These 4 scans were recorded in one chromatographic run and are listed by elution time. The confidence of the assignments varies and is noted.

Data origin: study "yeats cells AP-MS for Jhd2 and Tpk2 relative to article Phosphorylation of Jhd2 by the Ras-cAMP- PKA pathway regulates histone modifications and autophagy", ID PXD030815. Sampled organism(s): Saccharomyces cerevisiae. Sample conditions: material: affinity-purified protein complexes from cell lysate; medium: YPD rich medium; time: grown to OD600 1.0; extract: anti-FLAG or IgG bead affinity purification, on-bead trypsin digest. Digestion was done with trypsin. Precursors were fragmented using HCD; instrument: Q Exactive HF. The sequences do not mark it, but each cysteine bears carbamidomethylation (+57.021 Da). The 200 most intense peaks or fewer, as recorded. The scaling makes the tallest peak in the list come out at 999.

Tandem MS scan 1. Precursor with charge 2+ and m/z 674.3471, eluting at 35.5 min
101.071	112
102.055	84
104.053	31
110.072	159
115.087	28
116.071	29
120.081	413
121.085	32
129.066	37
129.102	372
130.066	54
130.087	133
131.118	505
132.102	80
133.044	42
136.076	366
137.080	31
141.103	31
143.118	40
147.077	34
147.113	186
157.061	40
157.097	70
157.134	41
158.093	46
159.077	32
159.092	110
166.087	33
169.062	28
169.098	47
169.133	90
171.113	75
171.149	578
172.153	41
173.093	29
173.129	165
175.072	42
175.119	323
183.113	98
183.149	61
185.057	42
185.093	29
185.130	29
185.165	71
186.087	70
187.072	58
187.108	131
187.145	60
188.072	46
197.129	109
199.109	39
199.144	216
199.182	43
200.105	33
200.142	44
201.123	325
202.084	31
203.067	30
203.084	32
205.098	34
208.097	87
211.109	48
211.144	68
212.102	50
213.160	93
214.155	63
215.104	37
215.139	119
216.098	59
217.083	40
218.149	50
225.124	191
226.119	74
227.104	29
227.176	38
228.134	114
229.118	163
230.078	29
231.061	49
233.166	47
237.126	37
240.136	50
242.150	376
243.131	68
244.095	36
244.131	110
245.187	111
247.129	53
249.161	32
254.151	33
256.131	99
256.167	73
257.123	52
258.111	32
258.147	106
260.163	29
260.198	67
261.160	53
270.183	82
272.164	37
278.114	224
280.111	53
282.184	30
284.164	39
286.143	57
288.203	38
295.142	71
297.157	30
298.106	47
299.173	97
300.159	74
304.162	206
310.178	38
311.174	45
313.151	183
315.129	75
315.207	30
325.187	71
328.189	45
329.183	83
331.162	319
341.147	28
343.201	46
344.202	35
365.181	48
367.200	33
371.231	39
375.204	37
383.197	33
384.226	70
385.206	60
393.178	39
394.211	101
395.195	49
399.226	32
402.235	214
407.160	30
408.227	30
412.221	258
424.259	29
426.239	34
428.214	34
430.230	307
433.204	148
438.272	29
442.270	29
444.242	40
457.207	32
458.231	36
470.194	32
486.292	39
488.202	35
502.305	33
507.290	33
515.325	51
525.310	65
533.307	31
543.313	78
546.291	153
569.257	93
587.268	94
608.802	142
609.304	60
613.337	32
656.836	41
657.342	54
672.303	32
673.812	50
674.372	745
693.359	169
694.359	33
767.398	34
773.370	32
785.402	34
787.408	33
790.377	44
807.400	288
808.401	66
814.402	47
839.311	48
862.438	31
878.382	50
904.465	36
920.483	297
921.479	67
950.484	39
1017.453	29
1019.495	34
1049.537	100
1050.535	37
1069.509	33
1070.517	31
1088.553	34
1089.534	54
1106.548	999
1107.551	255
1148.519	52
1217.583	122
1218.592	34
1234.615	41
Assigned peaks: 175.119 (y(1) +R) | 304.162 (y(2) +E) | 433.204 (y(3) +E) | 546.291 (y(4) +I) | 693.359 (y(5) +F) | 807.400 (y(6) +N) | 920.483 (y(7) +L) | 1049.537 (y(8) +E) | 1106.548 (y(9) +G) | 1234.615 (y(10) +Q) | 242.150 (b(2) +LQ) | 299.173 (b(3) +G) | 428.214 (b(4) +E) | 158.093 (y(1)-NH3) | 790.377 (y(6)-NH3) | 395.195 (y(6)-H2O++) | 1089.534 (y(9)-NH3) | 1217.583 (y(10)-NH3) | 608.802 (y(10)-H2O++) | 225.124 (b(2)-NH3) | 214.155 (a(2)) | 315.129 (internal QGE) | 375.204 (internal LNF) | 101.071 (immonium Q) | 102.055 (immonium E) | 120.081 (immonium F) | 121.085 (immonium F iso1) | 609.304 (y(10)-H2O++ iso1) | 694.359 (y(5) iso1) | 808.401 (y(6) iso1) | 921.479 (y(7) iso1) | 1050.535 (y(8) iso1) | 1107.551 (y(9) iso1) | 1218.592 (y(10)-NH3 iso1)
Ranking:
  LQGELNFIEER | high, 99%
Bond coverage: 10 of 10; Protein: Uncharacterized protein MRP8 (MRP8, P35719); Specificity: one end was not made by the enzyme

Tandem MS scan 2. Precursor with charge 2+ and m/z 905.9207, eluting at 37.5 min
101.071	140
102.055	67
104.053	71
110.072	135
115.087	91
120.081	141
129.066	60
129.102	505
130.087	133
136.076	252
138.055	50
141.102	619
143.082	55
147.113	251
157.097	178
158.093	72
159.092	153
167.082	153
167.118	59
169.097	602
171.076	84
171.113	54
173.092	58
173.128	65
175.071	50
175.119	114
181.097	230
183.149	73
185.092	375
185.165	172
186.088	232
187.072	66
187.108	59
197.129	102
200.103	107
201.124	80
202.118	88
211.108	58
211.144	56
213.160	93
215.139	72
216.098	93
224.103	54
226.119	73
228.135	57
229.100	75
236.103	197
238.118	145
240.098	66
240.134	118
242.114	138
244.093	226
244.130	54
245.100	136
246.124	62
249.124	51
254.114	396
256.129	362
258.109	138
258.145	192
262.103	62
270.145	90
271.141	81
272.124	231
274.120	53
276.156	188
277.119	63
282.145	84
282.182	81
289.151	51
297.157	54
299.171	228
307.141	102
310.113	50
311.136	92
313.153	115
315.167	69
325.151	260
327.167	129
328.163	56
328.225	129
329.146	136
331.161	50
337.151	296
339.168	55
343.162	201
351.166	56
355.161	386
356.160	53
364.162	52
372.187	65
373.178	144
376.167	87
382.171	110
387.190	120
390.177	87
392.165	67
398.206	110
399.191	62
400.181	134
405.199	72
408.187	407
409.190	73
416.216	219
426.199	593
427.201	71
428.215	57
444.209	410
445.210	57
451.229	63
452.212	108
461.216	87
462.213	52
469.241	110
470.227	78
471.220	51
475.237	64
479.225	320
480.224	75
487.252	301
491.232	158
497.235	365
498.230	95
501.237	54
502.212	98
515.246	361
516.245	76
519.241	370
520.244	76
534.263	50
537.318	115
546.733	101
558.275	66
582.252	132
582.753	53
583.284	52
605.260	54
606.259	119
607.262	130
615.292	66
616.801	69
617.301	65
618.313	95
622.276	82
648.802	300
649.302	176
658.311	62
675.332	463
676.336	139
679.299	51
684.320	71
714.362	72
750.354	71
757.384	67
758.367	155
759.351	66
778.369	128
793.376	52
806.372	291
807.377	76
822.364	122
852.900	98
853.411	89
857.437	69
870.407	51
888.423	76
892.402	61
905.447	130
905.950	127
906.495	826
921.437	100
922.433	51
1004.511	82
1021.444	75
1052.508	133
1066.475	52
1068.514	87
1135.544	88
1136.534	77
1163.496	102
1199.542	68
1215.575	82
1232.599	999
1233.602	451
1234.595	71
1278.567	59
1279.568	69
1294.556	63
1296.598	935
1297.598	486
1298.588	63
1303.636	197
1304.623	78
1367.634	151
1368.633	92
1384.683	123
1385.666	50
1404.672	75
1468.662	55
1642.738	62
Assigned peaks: 147.113 (y(1) +K) | 276.156 (y(2) +E) | 405.199 (y(3) +E) | 519.241 (y(4) +N) | 618.313 (y(5) +V) | 675.332 (y(6) +G) | 822.364 (y(7) +M[+15.9949]) | 921.437 (y(8) +V) | 1068.514 (y(9) +F) | 1199.542 (y(10) +M) | 1296.598 (y(11) +P) | 648.802 (y(11)++) | 1367.634 (y(12) +A) | 684.320 (y(12)++) | 1642.738 (y(15) +SST) | 870.407 (y(16)++ +P) | 169.097 (b(2) +AP) | 256.129 (b(3) +S) | 343.162 (b(4) +S) | 444.209 (b(5) +T) | 515.246 (b(6) +A) | 129.102 (y(1)-H2O) | 130.087 (y(1)-NH3) | 258.145 (y(2)-H2O) | 387.190 (y(3)-H2O) | 502.212 (y(4)-NH3) | 658.311 (y(6)-NH3) | 758.367 (y(7)-CH4SO) | 857.437 (y(8)-CH4SO) | 452.212 (y(8)-H2O++) | 1004.511 (y(9)-CH4SO) | 1135.544 (y(10)-CH4SO) | 1232.599 (y(11)-CH4SO) | 1279.568 (y(11)-NH3) | 616.801 (y(11)-CH4SO++) | 1303.636 (y(12)-CH4SO) | 238.118 (b(3)-H2O) | 325.151 (b(4)-H2O) | 426.199 (b(5)-H2O) | 497.235 (b(6)-H2O) | 141.102 (a(2)) | 228.135 (a(3)) | 315.167 (a(4)) | 416.216 (a(5)) | 487.252 (a(6)) | 254.114 (internal PSS-H2O) | 270.145 (internal TAP) | 271.141 (internal GVN) | 272.124 (internal PSS) | 376.167 (internal PMF) | 400.181 (internal GVNE) | 475.237 (internal PMFV) | 622.276 (internal PMFVM[+15.9949]) | 679.299 (internal PMFVM[+15.9949]G) | 102.055 (immonium E) | 104.053 (immonium M) | 120.081 (immonium F) | 427.201 (b(5)-H2O iso1) | 445.210 (b(5) iso1) | 516.245 (b(6) iso1) | 520.244 (y(4) iso1) | 617.301 (y(11)-CH4SO++ iso1) | 649.302 (y(11)++ iso1) | 676.336 (y(6) iso1) | 922.433 (y(8) iso1) | 1233.602 (y(11)-CH4SO iso1) | 1234.595 (y(11)-CH4SO iso2) | 1297.598 (y(11) iso1) | 1368.633 (y(12) iso1)
Ranking:
  APSSTAPMFVM[+15.9949]GVNEEK | low, 60%
  APSSTAPM[+15.9949]FVMGVNEEK | low, 40%
Localization is not certain.

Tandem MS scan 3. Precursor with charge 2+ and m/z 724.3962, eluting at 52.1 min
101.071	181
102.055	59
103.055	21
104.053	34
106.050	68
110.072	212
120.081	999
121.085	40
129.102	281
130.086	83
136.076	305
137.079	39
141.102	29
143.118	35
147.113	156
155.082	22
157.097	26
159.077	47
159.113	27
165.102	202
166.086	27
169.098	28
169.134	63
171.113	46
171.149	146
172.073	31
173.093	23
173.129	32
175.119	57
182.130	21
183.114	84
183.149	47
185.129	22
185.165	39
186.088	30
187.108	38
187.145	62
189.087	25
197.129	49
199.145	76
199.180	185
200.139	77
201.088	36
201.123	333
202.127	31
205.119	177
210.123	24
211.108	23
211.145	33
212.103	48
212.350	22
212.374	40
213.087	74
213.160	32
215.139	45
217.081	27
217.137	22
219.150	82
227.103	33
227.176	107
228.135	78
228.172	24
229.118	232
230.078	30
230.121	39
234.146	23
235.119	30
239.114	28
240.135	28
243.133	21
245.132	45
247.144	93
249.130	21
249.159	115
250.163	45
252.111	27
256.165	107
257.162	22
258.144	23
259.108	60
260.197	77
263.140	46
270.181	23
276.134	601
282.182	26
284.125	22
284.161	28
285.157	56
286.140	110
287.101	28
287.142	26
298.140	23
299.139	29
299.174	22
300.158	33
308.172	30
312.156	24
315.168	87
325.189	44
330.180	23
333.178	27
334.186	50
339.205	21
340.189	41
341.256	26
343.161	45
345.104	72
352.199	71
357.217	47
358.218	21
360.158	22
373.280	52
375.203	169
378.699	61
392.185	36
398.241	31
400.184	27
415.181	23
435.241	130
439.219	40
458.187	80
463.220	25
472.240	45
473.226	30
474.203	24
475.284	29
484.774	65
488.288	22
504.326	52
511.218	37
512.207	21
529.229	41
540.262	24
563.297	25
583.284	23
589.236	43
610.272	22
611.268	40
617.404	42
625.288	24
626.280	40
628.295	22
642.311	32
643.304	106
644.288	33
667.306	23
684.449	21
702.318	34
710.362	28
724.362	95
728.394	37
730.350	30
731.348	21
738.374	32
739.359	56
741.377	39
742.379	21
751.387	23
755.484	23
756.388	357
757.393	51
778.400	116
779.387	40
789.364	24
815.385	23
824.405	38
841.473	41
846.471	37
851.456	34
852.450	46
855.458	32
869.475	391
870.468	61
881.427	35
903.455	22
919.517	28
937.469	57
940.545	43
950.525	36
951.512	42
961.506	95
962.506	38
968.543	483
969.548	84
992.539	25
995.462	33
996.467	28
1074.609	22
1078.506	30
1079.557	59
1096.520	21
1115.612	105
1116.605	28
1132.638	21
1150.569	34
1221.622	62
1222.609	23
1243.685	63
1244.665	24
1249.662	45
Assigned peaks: 106.050 (y(1) +S) | 205.119 (y(2) +V) | 333.178 (y(3) +Q) | 919.517 (y(8)) | 228.172 (b(2) +KV) | 357.217 (b(3) +E) | 472.240 (b(4) +D) | 643.304 (b(6) +GN) | 756.388 (b(7) +I) | 378.699 (b(7)++) | 869.475 (b(8) +L) | 435.241 (b(8)++) | 968.543 (b(9) +V) | 484.774 (b(9)++) | 1115.612 (b(10) +F) | 1243.685 (b(11) +Q) | 187.108 (y(2)-H2O) | 315.168 (y(3)-H2O) | 463.220 (y(4)-NH3) | 211.145 (b(2)-NH3) | 339.205 (b(3)-H2O) | 340.189 (b(3)-NH3) | 625.288 (b(6)-H2O) | 626.280 (b(6)-NH3) | 738.374 (b(7)-H2O) | 739.359 (b(7)-NH3) | 851.456 (b(8)-H2O) | 852.450 (b(8)-NH3) | 950.525 (b(9)-H2O) | 951.512 (b(9)-NH3) | 728.394 (a(7)) | 940.545 (a(9)) | 285.157 (internal GNI) | 287.101 (internal DGN) | 375.203 (internal VFQ) | 398.241 (internal GNIL) | 400.184 (internal DGNI) | 488.288 (internal LVFQ) | 101.071 (immonium Q) | 102.055 (immonium E) | 120.081 (immonium F) | 121.085 (immonium F iso1) | 358.218 (b(3) iso1) | 757.393 (b(7) iso1) | 969.548 (b(9) iso1)
Ranking:
  KVEDGNILVFQVS | high, 99%
Bond coverage: 11 of 12; Protein: Large ribosomal subunit protein uL23 (RPL25, P04456); Specificity: one end was not made by the enzyme

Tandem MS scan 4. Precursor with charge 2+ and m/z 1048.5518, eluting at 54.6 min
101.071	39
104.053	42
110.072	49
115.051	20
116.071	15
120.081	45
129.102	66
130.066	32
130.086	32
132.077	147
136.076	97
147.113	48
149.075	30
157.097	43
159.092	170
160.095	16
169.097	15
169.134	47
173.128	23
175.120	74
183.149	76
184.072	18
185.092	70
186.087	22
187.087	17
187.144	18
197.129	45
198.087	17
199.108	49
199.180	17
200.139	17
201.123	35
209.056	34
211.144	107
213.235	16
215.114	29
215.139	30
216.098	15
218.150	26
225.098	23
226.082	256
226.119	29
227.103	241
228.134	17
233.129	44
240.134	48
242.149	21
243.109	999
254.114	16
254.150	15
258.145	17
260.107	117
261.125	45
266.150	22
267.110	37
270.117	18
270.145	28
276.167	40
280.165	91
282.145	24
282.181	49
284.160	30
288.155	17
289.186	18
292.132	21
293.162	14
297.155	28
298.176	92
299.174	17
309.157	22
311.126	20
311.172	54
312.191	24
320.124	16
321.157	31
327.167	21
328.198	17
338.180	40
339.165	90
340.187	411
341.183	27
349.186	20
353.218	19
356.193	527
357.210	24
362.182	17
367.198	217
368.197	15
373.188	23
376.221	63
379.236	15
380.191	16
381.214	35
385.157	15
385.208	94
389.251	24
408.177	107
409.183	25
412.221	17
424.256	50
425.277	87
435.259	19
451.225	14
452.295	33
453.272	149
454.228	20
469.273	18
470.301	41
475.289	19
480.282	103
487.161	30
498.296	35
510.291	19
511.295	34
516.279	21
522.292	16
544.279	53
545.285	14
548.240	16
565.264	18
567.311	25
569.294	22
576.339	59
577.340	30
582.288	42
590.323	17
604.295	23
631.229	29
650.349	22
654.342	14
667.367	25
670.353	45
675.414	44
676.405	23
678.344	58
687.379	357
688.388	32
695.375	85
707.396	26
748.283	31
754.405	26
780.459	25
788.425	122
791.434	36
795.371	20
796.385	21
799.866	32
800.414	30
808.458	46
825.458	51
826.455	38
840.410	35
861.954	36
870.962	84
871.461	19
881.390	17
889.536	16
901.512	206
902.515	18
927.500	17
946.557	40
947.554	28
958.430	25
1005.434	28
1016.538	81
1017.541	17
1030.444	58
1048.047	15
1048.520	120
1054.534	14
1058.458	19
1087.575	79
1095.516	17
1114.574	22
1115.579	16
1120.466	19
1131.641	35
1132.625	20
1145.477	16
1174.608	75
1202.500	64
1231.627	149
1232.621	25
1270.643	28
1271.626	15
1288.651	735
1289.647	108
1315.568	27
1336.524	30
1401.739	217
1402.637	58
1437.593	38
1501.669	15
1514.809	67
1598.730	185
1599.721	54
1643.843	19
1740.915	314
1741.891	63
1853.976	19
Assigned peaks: 175.120 (y(1) +R) | 276.167 (y(2) +T) | 389.251 (y(3) +L) | 590.323 (y(5) +SN) | 687.379 (y(6) +P) | 788.425 (y(7) +T) | 901.512 (y(8) +L) | 1016.538 (y(9) +D) | 1087.575 (y(10) +A) | 1174.608 (y(11) +S) | 1231.627 (y(12) +G) | 1288.651 (y(13) +G) | 1401.739 (y(14) +I) | 1514.809 (y(15) +L) | 1740.915 (y(17) +PE) | 870.962 (y(17)++) | 927.500 (y(18)++ +L) | 243.109 (b(2) +NQ) | 356.193 (b(3) +L) | 582.288 (b(5) +PE) | 695.375 (b(6) +L) | 808.458 (b(7) +I) | 670.353 (y(6)-NH3) | 1270.643 (y(13)-H2O) | 1271.626 (y(13)-NH3) | 861.954 (y(17)-H2O++) | 225.098 (b(2)-H2O) | 226.082 (b(2)-NH3) | 338.180 (b(3)-H2O) | 339.165 (b(3)-NH3) | 565.264 (b(5)-NH3) | 678.344 (b(6)-NH3) | 791.434 (b(7)-NH3) | 215.114 (a(2)) | 328.198 (a(3)) | 780.459 (a(7)) | 115.051 (internal GG) | 157.097 (internal PS-CO) | 183.149 (internal LP-CO) | 185.092 (internal PS) | 187.144 (internal LT-CO) | 197.129 (internal LT-H2O) | 198.087 (internal GSA-H2O) | 199.108 (internal TP) | 200.139 (internal NL-CO) | 211.144 (internal LP) | 215.139 (internal LT) | 216.098 (internal GSA) | 227.103 (internal PE) | 228.134 (internal NL) | 242.149 (internal QL) | 312.191 (internal LTP) | 340.187 (internal LPE) | 412.221 (internal PSNL) | 453.272 (internal LPEL) | 510.291 (internal PELIG) | 567.311 (internal PELIGG) | 101.071 (immonium Q) | 688.388 (y(6) iso1) | 871.461 (y(17)++ iso1) | 902.515 (y(8) iso1) | 1017.541 (y(9) iso1) | 1232.621 (y(12) iso1) | 1289.647 (y(13) iso1)
Ranking:
  NQLPELIGGSADLTPSNLTR | high, 99%
Bond coverage: 16 of 19; Protein: Transketolase 1 (TKL1, P23254); Specificity: one end was not made by the enzyme